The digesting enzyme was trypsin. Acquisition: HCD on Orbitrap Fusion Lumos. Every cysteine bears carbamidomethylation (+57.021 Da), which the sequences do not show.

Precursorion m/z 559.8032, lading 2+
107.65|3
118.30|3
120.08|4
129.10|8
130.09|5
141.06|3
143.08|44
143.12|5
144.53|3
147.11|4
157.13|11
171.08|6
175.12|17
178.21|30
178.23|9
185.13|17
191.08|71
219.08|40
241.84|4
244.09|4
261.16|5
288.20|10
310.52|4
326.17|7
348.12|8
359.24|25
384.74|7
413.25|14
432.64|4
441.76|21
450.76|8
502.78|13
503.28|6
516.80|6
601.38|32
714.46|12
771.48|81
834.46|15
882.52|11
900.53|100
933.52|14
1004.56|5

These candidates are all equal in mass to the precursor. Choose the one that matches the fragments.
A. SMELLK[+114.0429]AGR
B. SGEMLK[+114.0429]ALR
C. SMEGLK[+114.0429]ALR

Candidate C. Matched ions (b and y): 6 for A, 5 for B and 10 for C.

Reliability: 99%
Fragment annotation:
| m/z | ion |
|---|---|
| 175.12 | y1 |
| 288.20 | y2 |
| 359.24 | y3 |
| 601.38 | y4 |
| 714.46 | y5 |
| 771.48 | y6 |
| 900.53 | y7 |
| 450.76 | y7++ |
| 219.08 | b2 |
| 348.12 | b3 |
| 882.52 | y7-H2O |
| 441.76 | y7-H2O++ |
| 191.08 | a2 |
| 157.13 | int. AL-CO |
| 185.13 | int. AL |
| 413.25 | int. GLK[+114.0429] |